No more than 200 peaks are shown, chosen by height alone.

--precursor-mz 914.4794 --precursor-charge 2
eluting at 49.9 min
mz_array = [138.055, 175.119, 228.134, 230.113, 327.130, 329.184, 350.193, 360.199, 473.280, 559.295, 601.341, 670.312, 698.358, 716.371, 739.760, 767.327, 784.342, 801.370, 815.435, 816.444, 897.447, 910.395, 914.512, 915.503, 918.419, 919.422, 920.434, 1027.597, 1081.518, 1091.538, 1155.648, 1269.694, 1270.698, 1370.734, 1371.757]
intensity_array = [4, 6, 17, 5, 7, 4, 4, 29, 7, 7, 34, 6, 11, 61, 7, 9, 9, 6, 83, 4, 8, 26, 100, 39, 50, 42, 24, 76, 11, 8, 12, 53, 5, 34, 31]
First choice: LNTETNQIVVDQIGQR
Probability correct: 99%
Runners-up: none found
PTMs: none
Molecular formula: C76H130N24O28
Theoretical neutral mass: 1826.9486 Da
Bond coverage: 12 of 15
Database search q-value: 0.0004
Order not fixed by the main ion series: L1-N2, I8-V9, G14-Q15
Annotation: 815.435 = y7, 1027.597 = y9, 716.371 = y6, 1269.694 = y11, 1370.734 = y12, 601.341 = y5, 360.199 = y3, 228.134 = b2, 1155.648 = y10, 698.358 = y6-H2O, 784.342 = b7-NH3, 897.447 = b8-NH3, 473.280 = y4, 801.370 = b7, 175.119 = y1, 1270.698 = y11 isotope, 329.184 = b3, 816.444 = y7 isotope

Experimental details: The sample originates from Paramecium tetraurelia. Cleaved with trypsin. Measured on timsTOF Pro 2.